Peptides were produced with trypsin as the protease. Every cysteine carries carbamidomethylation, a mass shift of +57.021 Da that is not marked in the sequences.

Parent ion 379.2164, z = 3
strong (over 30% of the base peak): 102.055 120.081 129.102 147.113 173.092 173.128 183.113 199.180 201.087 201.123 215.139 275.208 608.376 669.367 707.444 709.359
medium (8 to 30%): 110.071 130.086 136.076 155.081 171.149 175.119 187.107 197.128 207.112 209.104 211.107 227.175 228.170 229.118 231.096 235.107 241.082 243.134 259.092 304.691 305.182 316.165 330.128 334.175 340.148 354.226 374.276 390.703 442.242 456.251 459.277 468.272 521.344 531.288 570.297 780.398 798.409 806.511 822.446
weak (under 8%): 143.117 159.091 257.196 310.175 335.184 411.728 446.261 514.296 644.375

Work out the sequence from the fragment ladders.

The precursor at m/z 379.2164 with charge 3+ has a neutral mass of 1134.627 Da.

y fragments, read from the C-terminus, starting with one water and one proton (19.018):
y1 147.113: +128.095 = K
y2 275.208: +128.095 = K
y3 374.276: +99.068 = V
y4 521.344: +147.068 = F
y5 608.376: +87.032 = S
y6 707.444: +99.068 = V
y7 806.511: +99.067 = V
MH+ - last y ion: 329.12 = an open gap

b ions in order from the N-terminus, measured from a proton (1.007):
b2 201.087: +200.080 = a mass that would fit A + E
b3 330.128: +129.041 = E

Sequence with mass gaps: {200.080}EVVSFVKK.

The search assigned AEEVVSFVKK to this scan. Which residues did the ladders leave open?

- AE: calculated 200.080, observed 200.080
Its calculated mass is 1134.628 Da, and the precursor gives 1134.627.

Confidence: almost certain
Peak labels:
- 102.055: E immonium
- 120.081: F immonium
- 129.102: y1-H2O
- 130.086: y1-NH3
- 147.113: y1
- 173.092: a2
- 201.087: b2
- 257.196: y2-H2O
- 275.208: y2
- 304.691: y5^2+
- 316.165: int. VSF-H2O
- 330.128: b3
- 334.175: int. VSF
- 354.226: y6^2+
- 374.276: y3
- 459.277: y8-H2O^2+
- 521.344: y4
- 608.376: y5
- 707.444: y6
- 806.511: y7